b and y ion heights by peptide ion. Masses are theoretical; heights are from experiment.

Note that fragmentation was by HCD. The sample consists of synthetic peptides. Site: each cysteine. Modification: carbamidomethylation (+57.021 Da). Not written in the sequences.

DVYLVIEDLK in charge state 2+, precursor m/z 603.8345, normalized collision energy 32
147.113	13	y1
215.103	51	b2
260.197	17	y2
375.224	25	y3
378.166	56	b3
491.250	20	b4
504.266	29	y4
590.318	6	b5
617.350	71	y5
716.419	100	y6
829.503	52	y7
832.445	5	b7
992.566	44	y8

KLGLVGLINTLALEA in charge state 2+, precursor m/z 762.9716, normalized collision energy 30
219.098	37	y2
242.186	12	b2
299.208	3	b3
332.182	29	y3
403.219	5	y4
412.292	24	b4
454.800	8	b9 2+
505.324	75	b10 2+
511.360	29	b5
561.866	15	b11 2+
568.382	10	b6
597.384	17	b12 2+
681.466	34	b7
794.550	36	b8
908.593	17	b9
1009.640	53	b10
1122.724	27	b11
1193.762	100	b12
1306.846	19	b13

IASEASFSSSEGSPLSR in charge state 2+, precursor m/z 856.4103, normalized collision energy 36
175.119	22	y1
185.128	38	b2
262.151	11	y2
272.160	15	b3
375.235	2	y3
472.288	43	y4
559.320	10	y5
616.341	57	y6
745.384	18	y7
832.416	33	y8
919.448	53	y9
1006.480	100	y10
1153.548	53	y11
1240.580	74	y12
1311.618	37	y13
1440.660	8	y14
1527.692	13	y15
1598.729	3	y16

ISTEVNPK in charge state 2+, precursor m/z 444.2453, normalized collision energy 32
147.113	5	y1
201.123	61	b2
244.166	72	y2
344.187	7	y6 2+
358.208	35	y3
457.277	32	y4
586.320	26	y5
687.367	75	y6
774.399	100	y7